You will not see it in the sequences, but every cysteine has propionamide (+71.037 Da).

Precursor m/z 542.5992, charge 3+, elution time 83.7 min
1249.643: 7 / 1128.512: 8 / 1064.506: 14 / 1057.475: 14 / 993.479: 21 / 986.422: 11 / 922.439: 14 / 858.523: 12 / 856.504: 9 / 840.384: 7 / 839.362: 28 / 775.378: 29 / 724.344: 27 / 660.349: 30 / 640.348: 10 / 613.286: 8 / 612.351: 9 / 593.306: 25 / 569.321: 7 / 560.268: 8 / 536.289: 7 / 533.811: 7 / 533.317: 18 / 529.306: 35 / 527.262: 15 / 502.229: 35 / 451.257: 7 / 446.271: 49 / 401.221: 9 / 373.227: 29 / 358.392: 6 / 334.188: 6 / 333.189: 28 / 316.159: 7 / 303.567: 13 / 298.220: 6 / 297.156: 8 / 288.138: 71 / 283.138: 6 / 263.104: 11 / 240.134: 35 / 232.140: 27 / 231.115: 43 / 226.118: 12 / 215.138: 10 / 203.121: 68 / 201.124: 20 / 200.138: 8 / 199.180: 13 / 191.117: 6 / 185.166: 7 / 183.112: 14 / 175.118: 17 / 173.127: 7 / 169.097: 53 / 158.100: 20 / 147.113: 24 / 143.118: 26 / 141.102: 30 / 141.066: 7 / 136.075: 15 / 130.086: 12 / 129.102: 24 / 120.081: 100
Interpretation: MVGIPAAFDMM[Oxidation]LTGR
Confidence: confident
Mods: oxidation on M11
Precursor error: -1.1 ppm
Protein match: enoyl-CoA hydratase (HADHA, A0A3Q1NDR1)
Taxon: Bos taurus
Observed mass: 1624.776 Da
Residues whose order the peaks leave open: M1-V2
Peaks accounted for:
immonium F 120.081
int(PA-CO) 141.102
int(PA) 169.097
y1+ 175.118
a2+ 203.121
int(LT) 215.138
b2+ 231.115
y2+ 232.140
int(PAA) 240.134
int(FD) 263.104
b3+ 288.138
y5++ 297.156
y3-NH3+ 316.159
y3+ 333.189
a4+ 373.227
b4+ 401.221
y4+ 446.271
int(PAAFD) 502.229
y5-CH4SO+ 529.306
y5+ 593.306
a7+ 612.351
y11++ 613.286
b7+ 640.348
y6-CH4SO+ 660.349
y6+ 724.344
y7-CH4SO+ 775.378
y7+ 839.362
y8-CH4SO+ 922.439
y9-CH4SO+ 993.479
y9+ 1057.475
y10+ 1128.512

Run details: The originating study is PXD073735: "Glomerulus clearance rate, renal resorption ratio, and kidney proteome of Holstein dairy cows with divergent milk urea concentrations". Sample: Bos taurus. The study asks why Holstein dairy cows with high milk urea concentrations have lower renal clearance of urea, uric acid and creatinine. It compares renal clearance and the kidney cortex and medulla proteome of 9 high-milk-urea cows with 9 low-milk-urea cows kept on the same diet. Sample details: strain: German Holstein; material: kidney cortex and medulla; medium: total mixed ration, 15% crude protein. The protease used was trypsin. Spectrometer: Q Exactive HF.